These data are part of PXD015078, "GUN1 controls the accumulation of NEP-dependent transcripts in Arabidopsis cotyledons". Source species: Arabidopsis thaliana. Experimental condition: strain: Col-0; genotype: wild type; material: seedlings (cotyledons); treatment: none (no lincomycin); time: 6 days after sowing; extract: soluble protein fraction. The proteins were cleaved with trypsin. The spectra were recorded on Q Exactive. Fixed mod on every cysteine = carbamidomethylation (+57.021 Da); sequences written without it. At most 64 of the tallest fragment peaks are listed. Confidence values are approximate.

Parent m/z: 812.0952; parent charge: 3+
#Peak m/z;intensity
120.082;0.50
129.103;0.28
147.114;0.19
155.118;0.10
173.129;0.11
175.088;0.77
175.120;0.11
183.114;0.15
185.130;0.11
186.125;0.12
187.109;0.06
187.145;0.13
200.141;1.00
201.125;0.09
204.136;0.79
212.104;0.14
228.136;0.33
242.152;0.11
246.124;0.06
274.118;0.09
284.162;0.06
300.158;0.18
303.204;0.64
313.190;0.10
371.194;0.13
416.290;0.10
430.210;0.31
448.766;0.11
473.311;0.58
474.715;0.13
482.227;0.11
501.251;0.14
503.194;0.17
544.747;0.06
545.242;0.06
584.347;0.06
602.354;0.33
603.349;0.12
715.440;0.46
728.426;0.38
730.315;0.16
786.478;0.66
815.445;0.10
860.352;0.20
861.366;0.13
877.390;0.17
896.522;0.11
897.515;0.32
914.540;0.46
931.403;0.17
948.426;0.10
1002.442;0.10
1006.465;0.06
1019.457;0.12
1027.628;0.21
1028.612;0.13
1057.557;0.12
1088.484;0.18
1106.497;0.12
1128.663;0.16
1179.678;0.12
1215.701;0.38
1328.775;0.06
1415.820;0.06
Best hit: NIW(ox)ANDFAASLSTLQALEGIVGK (prob. 0.90)
Molecular formula: C109H172N28O35
Precursor error: +4.0 ppm
Intensity explained: 78%
Backbone bonds with an ion: 20 of 22
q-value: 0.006
Observed mass: 2433.264 Da
Peaks accounted for: [(147.114, "y1"), (204.136, "y2"), (303.204, "y3"), (416.290, "y4"), (473.311, "y5"), (602.354, "y6"), (715.440, "y7"), (786.478, "y8"), (914.540, "y9"), (1027.628, "y10"), (1128.663, "y11"), (1215.701, "y12"), (1328.775, "y13"), (1415.820, "y14"), (228.136, "b2"), (430.210, "b3"), (501.251, "b4"), (730.315, "b6"), (877.390, "b7"), (948.426, "b8"), (1019.457, "b9"), (1106.497, "b10"), (129.103, "y1-H2O"), (186.125, "y2-H2O"), (187.109, "y2-NH3"), (584.347, "y6-H2O"), (896.522, "y9-H2O"), (897.515, "y9-NH3"), (448.766, "y9-H2O²⁺"), (931.403, "b8-NH3"), (1002.442, "b9-NH3"), (1088.484, "b10-H2O"), (200.141, "a2"), (173.129, "internal SL-CO"), (183.114, "internal SL-H2O"), (185.130, "internal AL"), (201.125, "internal SL"), (242.152, "internal LQ"), (246.124, "internal W(ox)A-CO"), (274.118, "internal W(ox)A"), (300.158, "internal LEG"), (313.190, "internal LQA"), (371.194, "internal ALEG"), (503.194, "internal W(ox)AND"), (120.082, "immonium F")]